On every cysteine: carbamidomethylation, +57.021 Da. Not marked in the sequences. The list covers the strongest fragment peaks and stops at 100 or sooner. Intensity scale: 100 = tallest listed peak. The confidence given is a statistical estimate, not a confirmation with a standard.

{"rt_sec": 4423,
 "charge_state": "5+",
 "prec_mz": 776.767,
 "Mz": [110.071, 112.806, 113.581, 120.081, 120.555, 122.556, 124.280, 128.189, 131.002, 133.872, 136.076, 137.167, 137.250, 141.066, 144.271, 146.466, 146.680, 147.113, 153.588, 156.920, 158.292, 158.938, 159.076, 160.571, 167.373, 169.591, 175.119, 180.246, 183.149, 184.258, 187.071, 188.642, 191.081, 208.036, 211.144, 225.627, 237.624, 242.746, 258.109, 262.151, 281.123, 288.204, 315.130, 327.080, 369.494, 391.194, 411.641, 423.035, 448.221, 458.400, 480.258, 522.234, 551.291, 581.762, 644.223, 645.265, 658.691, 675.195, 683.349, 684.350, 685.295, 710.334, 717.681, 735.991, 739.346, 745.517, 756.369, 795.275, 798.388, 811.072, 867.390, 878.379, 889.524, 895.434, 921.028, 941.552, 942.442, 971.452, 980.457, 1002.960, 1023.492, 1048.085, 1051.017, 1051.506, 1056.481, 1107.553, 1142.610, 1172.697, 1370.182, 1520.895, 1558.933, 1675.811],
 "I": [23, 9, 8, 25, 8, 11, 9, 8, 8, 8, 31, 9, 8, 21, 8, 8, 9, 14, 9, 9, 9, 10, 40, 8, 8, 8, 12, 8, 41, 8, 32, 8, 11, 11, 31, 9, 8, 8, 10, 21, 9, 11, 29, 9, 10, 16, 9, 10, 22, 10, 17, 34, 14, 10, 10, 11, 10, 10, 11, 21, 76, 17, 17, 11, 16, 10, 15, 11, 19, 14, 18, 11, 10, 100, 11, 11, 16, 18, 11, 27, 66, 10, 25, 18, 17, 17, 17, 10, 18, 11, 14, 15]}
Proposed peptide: GEQMASYFGHSVAVTDVN[Deamidated]GDGRHDLLVGAPLYMESR (confidence 0.90)
Calculated monoisotopic mass: 3878.7992 Da | Share of listed intensity explained: 38% | Bond coverage: 11 of 35 | Protein match: Integrin alpha-IIb (ITGA2B, P08514) | Location: 313-348 | Species: Homo sapiens | Stretches of unproven order: G1-E2, M4-V17, N18-V27, G28-A29
Annotated peaks: y7 = 895.434, y5 = 685.295, y9 = 1023.492, a2 = 159.076, y4 = 522.234, b2 = 187.071, imm. Y = 136.076, b3 = 315.130, y19++ = 1051.017, imm. F = 120.081, imm. H = 110.071, y7++ = 448.221, y2 = 262.151, y6 = 798.388, y3 = 391.194, y1 = 175.119

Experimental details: Taxon: Homo sapiens. The sample: clinical group: histologically normal; time: adult; material: platelets; extract: SDS-PAGE gel protein fractionation; method: gel fractionation, LTQ Orbitrap Elite; fraction: 10. The proteins underwent trypsin digestion. Fragment ions were generated by HCD.